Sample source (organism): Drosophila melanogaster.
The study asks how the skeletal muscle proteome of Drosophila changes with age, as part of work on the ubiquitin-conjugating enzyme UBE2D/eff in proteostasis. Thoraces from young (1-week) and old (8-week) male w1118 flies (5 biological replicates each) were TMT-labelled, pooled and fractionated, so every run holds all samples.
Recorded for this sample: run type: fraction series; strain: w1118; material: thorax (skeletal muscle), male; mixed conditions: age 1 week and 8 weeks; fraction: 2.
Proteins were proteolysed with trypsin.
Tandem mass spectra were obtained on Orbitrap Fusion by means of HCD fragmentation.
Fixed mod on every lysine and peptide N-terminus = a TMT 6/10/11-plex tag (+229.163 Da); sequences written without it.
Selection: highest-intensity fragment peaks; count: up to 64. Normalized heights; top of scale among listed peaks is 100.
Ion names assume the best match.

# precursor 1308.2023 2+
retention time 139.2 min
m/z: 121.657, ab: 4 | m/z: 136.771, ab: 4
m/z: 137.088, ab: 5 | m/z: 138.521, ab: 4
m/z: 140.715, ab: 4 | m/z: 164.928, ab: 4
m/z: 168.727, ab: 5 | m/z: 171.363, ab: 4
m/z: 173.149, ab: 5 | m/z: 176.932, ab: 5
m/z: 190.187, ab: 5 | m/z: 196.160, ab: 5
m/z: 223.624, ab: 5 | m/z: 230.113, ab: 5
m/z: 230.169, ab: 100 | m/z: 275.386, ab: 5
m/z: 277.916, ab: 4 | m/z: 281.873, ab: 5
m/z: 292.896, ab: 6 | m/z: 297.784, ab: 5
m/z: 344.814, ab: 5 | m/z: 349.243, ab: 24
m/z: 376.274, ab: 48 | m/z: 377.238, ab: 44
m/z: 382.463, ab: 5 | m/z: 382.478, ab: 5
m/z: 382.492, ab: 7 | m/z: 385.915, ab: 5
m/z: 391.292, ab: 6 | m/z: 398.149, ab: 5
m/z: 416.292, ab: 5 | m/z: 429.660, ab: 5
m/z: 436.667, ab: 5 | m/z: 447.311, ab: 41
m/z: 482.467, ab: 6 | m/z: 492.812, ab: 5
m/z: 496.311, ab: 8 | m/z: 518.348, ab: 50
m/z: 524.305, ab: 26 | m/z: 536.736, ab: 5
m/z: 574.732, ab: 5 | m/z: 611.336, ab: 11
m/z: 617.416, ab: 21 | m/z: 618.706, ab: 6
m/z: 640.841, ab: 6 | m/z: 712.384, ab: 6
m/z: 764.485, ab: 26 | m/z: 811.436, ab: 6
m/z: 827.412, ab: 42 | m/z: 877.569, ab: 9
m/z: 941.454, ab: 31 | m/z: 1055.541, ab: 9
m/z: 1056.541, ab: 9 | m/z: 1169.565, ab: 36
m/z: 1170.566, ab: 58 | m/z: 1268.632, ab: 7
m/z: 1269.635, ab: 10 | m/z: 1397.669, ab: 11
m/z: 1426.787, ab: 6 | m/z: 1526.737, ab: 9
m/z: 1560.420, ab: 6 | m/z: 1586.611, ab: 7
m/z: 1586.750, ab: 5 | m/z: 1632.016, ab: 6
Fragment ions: y1 +K at 376.274; y2 +A at 447.311; y3 +A at 518.348; y4 +V at 617.416; y5 +F at 764.485; y6 +L at 877.569; b1 +F at 377.238; b2 +F at 524.305; b3 +S at 611.336; b4 +T at 712.384; b5 +D at 827.412; b6 +N at 941.454; b8 +LD at 1169.565; b9 +V at 1268.632; b10 +E at 1397.669; a1 at 349.243; a2 at 496.311; cleaved tag at 230.169; b9+i at 1269.635
Likeliest peptide: FFSTDNLDVEQNVLFVAAK - 0.99
Calculated monoisotopic mass: 2614.4048 Da; Precursor mass error: -5.7 ppm; Share of listed intensity explained: 65%; Cleavages seen: 15 of 18; Protein: GM02445p (Dmel\CG11679, Q9VXQ8); Location: 130-148; Precursor neutral mass: 2614.390 Da; Order not shown by the fragments: L7-D8, Q11-V13